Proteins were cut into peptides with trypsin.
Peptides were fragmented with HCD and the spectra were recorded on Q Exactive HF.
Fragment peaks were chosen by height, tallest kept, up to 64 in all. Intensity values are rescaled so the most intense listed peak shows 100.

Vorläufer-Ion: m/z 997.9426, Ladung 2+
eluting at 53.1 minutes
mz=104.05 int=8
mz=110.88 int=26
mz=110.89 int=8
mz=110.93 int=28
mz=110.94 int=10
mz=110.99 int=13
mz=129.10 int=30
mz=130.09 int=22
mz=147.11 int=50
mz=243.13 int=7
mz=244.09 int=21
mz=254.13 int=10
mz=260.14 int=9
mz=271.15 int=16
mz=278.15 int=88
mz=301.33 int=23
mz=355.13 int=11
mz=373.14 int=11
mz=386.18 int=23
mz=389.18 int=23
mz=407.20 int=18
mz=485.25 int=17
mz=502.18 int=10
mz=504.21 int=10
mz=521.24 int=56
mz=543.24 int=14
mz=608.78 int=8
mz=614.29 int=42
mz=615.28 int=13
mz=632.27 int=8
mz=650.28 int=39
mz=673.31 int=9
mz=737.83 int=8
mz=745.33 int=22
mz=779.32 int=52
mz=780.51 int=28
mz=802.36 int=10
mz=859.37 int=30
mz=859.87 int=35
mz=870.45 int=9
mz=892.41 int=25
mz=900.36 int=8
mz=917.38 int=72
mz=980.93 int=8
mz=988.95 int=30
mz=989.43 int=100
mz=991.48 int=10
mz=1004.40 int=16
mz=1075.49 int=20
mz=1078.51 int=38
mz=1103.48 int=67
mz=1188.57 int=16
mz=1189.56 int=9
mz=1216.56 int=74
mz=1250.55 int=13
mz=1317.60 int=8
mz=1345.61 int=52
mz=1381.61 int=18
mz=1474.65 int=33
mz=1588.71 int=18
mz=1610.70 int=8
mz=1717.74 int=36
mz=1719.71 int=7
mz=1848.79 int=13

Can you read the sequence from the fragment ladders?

In neutral form, the 2+ precursor at m/z 997.9426 has a mass of 1993.871 Da.

y series, read from the C-terminus, beginning at water plus a proton (19.018):
y1 147.11: +128.09 = K
y2 278.15: +131.04 = M
y3 407.20: +129.05 = E
y4 521.24: +114.04 = N
y5 650.28: +129.04 = E
y6 779.32: +129.04 = E
y7 892.41: +113.09 = L/I
y8 991.48: +99.07 = V
y9 1078.51: +87.03 = S
y11 1250.55: +172.04 = perhaps D + G (order unknown)
y12 1381.61: +131.06 = M
Gap from the last y ion to MH+: 613.27 = residues left unassigned

b-ion series, N-terminus onward, starting at 1.007 (a proton):
b2 271.15: +270.14 = perhaps N + R (order unknown)
b3 386.18: +115.03 = D
b4 485.25: +99.07 = V
b5 614.29: +129.04 = E
b6 745.33: +131.04 = M
b7 802.36: +57.03 = G
b8 917.38: +115.02 = a gap consistent with D
b9 1004.40: +87.02 = S
b10 1103.48: +99.08 = V
b11 1216.56: +113.08 = L/I
b12 1345.61: +129.05 = E
b13 1474.65: +129.04 = E
b15 1717.74: +243.09 = perhaps D + Q, or E + N, or G + W (order unknown)
b16 1848.79: +131.05 = M
Last b ion to MH+ minus water: 128.08 = K

That gives <270.14>DVEMG<115.02>SVLEENEMK; these steps do not settle the rest. Any L could be I.

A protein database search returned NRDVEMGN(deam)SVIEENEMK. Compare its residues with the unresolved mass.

270.14: NR, 270.144 by calculation
115.02: N(deam), 115.027 by calculation
Peptide mass: 1993.872 Da (calculated).

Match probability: 99%
Annotation: 989.43 parent-17^2+ | 278.15 y2 | 1216.56 b11 | 917.38 b8 | 1103.48 b10 | 521.24 y4 | 779.32 y6 | 1345.61 b12 | 147.11 y1 | 614.29 b5 | 650.28 y5 | 1078.51 y9 | 1717.74 b15 | 859.87 b15^2+ isotope | 1474.65 b13 | 859.37 b15^2+ | 988.95 parent-18^2+ | 129.10 y1-18 | 892.41 y7 | 386.18 b3 | 389.18 y3-18 | 130.09 y1-17 | 745.33 b6 | 244.09 int(EN) | 1075.49 a10 | 407.20 y3 | 1381.61 y12 | 485.25 b4 | 1004.40 b9 | 1188.57 a11 | 271.15 b2 | 543.24 b10-18^2+ | 1250.55 y11 | 1848.79 b16 | 355.13 int(EEN-18) | 373.14 int(EEN) | 254.13 b2-17 | 504.21 y4-17 | 502.18 int(EENE) | 991.48 y8 | 802.36 b7 | 260.14 y2-18 | 673.31 b12^2+ | 104.05 imm. M | 608.78 b11^2+ | 900.36 b8-17 | 632.27 y5-18 | 737.83 b13^2+ | 243.13 int(IE)